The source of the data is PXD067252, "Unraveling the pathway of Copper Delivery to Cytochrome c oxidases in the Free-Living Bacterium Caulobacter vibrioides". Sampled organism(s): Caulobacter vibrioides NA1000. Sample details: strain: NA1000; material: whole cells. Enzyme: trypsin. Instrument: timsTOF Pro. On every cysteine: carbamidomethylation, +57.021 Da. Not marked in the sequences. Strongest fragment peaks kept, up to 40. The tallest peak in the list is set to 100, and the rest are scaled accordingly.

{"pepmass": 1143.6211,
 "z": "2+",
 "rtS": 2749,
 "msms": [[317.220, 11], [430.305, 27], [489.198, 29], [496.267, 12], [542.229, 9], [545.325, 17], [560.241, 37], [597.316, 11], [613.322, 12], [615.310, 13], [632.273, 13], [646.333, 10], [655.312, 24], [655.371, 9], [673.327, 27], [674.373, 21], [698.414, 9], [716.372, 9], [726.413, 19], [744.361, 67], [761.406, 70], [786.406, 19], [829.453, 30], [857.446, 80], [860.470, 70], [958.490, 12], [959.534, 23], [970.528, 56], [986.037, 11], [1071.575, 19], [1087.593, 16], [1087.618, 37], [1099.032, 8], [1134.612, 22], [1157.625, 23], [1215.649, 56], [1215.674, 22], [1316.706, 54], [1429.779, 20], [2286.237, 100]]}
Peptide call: AMLEDIAILTGAQVVSEDIGIK
Estimated confidence: toss-up, 50%
Other candidates: AMLEDIAILTGAQVVSEDLGIK, toss-up, 50%
Leucine and isoleucine cannot be told apart here.
Assigned peaks for the first candidate: {"y(3)": 317.220, "y(4)": 430.305, "internal-MLED": 489.198, "b(5)-H2O": 542.229, "y(5)": 545.325, "b(5)": 560.241, "b(6)-H2O": 655.312, "b(6)": 673.327, "y(6)": 674.373, "b(7)": 744.361, "y(7)": 761.406, "a(8)": 829.453, "b(8)": 857.446, "y(8)": 860.470, "y(9)": 959.534, "b(9)": 970.528, "y(19)++": 986.037, "b(10)": 1071.575, "y(10)": 1087.593, "parent-H2O++": 1134.612, "y(12)": 1215.649, "y(13)": 1316.706, "y(14)": 1429.779, "parent": 2286.237}